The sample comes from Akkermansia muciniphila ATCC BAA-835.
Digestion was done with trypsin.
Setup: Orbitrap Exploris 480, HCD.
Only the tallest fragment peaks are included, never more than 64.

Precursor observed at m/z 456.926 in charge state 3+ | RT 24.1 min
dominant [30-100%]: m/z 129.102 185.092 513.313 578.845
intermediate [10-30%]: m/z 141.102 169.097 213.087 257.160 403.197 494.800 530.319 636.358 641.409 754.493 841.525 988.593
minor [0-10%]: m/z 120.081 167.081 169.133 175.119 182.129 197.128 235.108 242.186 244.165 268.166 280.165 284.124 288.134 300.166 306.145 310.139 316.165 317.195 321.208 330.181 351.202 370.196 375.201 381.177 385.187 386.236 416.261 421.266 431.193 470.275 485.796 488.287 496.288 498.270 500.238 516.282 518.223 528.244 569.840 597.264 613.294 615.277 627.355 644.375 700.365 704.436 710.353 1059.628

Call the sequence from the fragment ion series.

Precursor: m/z 456.926; charge: 3+; neutral mass: 1367.756 Da.

With water plus a proton (19.018) as the starting point, the y ladder from the C-terminus reads:
y1 175.119: +156.101 = R
y3 317.195: +142.076 = a mass that would fit A + A
y4 416.261: +99.066 = V
y5 513.313: +97.052 = P
y6 641.409: +128.096 = K
y7 754.493: +113.084 = L/I
y8 841.525: +87.032 = S
y9 988.593: +147.068 = F
y10 1059.628: +71.035 = A
Intact peptide (MH+) less the final y ion: 309.14 = a stretch of undetermined residues

b series read N-terminus first; origin at a proton (1.007):
b2 213.087: +212.080 = a mass that would fit D + P
b3 310.139: +97.052 = P
b4 381.177: +71.038 = A
b5 528.244: +147.067 = F
b6 615.277: +87.033 = S

So far the sequence reads <gap 212.080>PAFSLKPV<gap 142.076>R, with masses in place of the unread parts. L = Leu or Ile.

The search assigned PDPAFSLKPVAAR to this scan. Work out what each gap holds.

- PD: calculated 212.080, observed 212.080
- AA: calculated 142.074, observed 142.076
Calculated mass 1367.756 Da; observed 1367.756 Da.

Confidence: very strong
Fragment matches: 513.313 [y5] | 578.845 [y11²⁺] | 185.092 [a2] | 213.087 [b2] | 841.525 [y8] | 641.409 [y6] | 169.097 [int PA] | 494.800 [y9²⁺] | 257.160 [y5²⁺] | 530.319 [y10²⁺] | 988.593 [y9] | 636.358 [y12²⁺] | 141.102 [int PA-CO] | 754.493 [y7] | 403.197 [int PAFS] | 316.165 [int PAF] | 416.261 [y4] | 317.195 [y3] | 284.124 [int DPA] | 175.119 [y1] | 1059.628 [y10] | 381.177 [b4] | 120.081 [immonium F] | 615.277 [b6] | 516.282 [int PAFSL] | 421.266 [y8²⁺] | 169.133 [int PV-CO] | 496.288 [y5-NH3] | 644.375 [int PAFSLK] | 569.840 [y11-H2O²⁺] | 321.208 [y6²⁺] | 242.186 [int LK] | 528.244 [b5] | 597.264 [b6-H2O] | 197.128 [int PV] | 306.145 [int AFS] | 485.796 [y9-H2O²⁺] | 431.193 [int DPAF] | 300.166 [y3-NH3] | 710.353 [b7-H2O] | 235.108 [int FS] | 268.166 [int PVA] | 310.139 [b3] | 627.355 [y12-H2O²⁺] | 288.134 [int AFS-H2O]